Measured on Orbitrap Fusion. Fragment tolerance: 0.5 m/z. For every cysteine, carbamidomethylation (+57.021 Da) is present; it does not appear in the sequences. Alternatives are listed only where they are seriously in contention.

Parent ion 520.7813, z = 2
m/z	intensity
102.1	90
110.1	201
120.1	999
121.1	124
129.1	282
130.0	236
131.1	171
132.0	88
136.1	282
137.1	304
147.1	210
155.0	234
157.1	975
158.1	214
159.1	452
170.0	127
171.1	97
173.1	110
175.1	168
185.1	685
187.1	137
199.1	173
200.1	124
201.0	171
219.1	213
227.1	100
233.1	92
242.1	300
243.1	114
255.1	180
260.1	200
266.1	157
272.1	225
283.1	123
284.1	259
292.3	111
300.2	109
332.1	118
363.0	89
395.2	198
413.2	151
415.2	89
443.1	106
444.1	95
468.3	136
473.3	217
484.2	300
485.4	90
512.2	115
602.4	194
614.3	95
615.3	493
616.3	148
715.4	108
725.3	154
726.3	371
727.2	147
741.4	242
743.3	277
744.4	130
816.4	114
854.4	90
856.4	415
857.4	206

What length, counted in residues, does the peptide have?
The peptide is 9 residues long.

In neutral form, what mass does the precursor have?
First m/z − 1.00728, then × 2: 1039.548 Da.

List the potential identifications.
* ALLQMAEEK(+8.01), probability 0.99

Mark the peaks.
{"157.1": "a2+", "185.1": "b2+", "615.3": "y5+", "856.4": "y7+", "726.3": "y6-NH3+", "137.1": "y1-H2O+", "484.2": "y4+", "743.3": "y6+", "284.1": "y2+", "155.0": "y1+", "857.4": "y7+ isotope", "395.2": "y3-H2O+", "266.1": "y2-H2O+", "413.2": "y3+", "616.3": "y5+ isotope", "727.2": "y6-NH3+ isotope", "744.4": "y6+ isotope"}

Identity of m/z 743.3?
The peak at m/z 743.3 is y6+: the last 6 residues (QMAEEK), charge 1+.

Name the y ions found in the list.
y1, y2, y3, y4, y5, y6 and y7.

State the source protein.
Gamma-taxilin (TXLNG, Q9NUQ3), residues 409 to 417.

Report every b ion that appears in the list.
b2.